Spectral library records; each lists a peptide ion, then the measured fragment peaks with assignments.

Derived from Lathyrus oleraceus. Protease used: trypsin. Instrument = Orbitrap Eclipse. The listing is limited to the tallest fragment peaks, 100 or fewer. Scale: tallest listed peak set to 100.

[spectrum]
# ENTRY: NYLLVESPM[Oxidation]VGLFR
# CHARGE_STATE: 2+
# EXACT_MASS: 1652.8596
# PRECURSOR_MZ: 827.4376
120.080;2[immonium F] 129.102;1 136.075;7[immonium Y] 146.060;2 173.128;2
175.119;5[y1] 185.165;3[internal-LV-CO] 199.180;5[internal-LL-CO] 201.123;2[internal-VE-CO] 213.160;2[internal-LV]
226.119;7 227.175;6[internal-LL] 229.119;3[internal-VE] 233.092;5 249.161;2[internal-YL-CO]
250.119;48[a2] 261.087;3[b2-NH3] 277.156;3[internal-YL] 278.114;49[b2] 322.188;3[y2]
326.246;2[internal-LLV] 332.160;2 341.219;1 342.202;1[internal-LVE] 346.177;2
363.204;4[a3] 373.187;9[b3-H2O] 374.172;7[b3-NH3] 377.183;3 390.239;2[internal-YLL]
391.198;100[b3] 418.230;3[y7^2] 435.271;2[y3] 445.246;2 459.263;1
461.746;2[y8^2] 462.273;1 476.287;3[a4] 487.256;5[b4-NH3] 490.267;3
492.293;7[y4] 504.282;21[b4] 514.261;1 520.248;1 558.333;2
575.355;2[a5] 586.323;1[b5-NH3] 591.362;3[y5] 600.337;3 603.350;5[b5]
619.322;1 633.323;1 715.369;1[b6-NH3] 732.389;2[b6] 743.415;2
754.431;1 771.452;22[y7-CH4SO] 801.425;1 818.416;1 835.450;30[y7]
858.484;29[y8-CH4SO] 879.462;3 922.482;46[y8] 950.496;4 969.510;3
982.574;2 984.534;4 987.525;50[y9-CH4SO] 999.480;1 1033.516;5[y9-H2O]
1051.524;67[y9] 1055.552;2 1086.594;48[y10-CH4SO] 1097.571;2 1132.582;3[y10-H2O]
1135.590;1 1149.563;1 1150.591;68[y10] 1160.578;2 1181.690;1
1196.590;2 1199.678;40[y11-CH4SO] 1245.662;3[y11-H2O] 1263.678;46[y11] 1312.764;9[y12-CH4SO]
1376.761;12[y12]
Chance of being right: 0.99

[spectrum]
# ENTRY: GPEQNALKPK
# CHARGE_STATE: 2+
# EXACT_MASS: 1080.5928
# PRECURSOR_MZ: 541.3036
84.044;12[immonium E-H2O] 84.080;30[immonium K-NH3] 86.096;12[immonium L/I] 98.060;5 101.071;5[immonium Q]
102.055;6[immonium E] 110.071;5 116.070;16 120.081;11 127.086;36[a2]
129.102;54[y1-H2O] 130.086;18[y1-NH3] 133.043;6 136.075;7 143.081;19
147.113;29[y1] 155.081;17[b2] 158.092;6 161.092;13 165.069;7
175.119;29 189.087;12 226.155;17[y2-H2O] 227.103;7 244.166;83[y2]
248.161;11 249.091;5 256.129;5[a3] 259.074;5 262.151;16
276.102;15 284.124;18[b3] 295.656;6 299.171;7[internal-NAL] 301.151;8
318.112;8 336.124;5 372.261;22[y3] 376.194;28 384.171;5
397.693;7 405.145;7 412.183;9[b4] 415.212;25 425.176;6
429.693;21 438.699;8 442.239;5 447.212;34 453.288;5
455.261;9[y8-H2O^2] 464.184;5 482.265;5 482.726;5 485.344;10[y4]
489.279;55 491.734;15 497.735;9 499.258;7 500.246;16
504.277;5[y9-NH3^2] 505.181;5 509.246;40 512.793;26[y9^2] 514.264;10
523.244;13 523.322;13 532.244;11 532.306;9 532.788;21[precursor-NH3^2]
556.282;10 556.382;13[y5] 580.238;9[b6-NH3] 595.334;5 597.258;6[b6]
599.285;5 600.312;6 618.321;62 631.293;5 663.281;8
665.314;6 670.425;23[y6] 693.317;10[b7-NH3] 710.346;10[b7] 728.369;10
729.351;26 746.379;100 763.413;10 781.452;7[y7-NH3] 798.482;24[y7]
806.467;6 812.391;7 829.415;28 834.463;13 838.440;7[b8]
852.375;6 893.414;30 909.517;5[y8-H2O] 910.489;5 927.523;22[y8]
Chance of being right: 0.99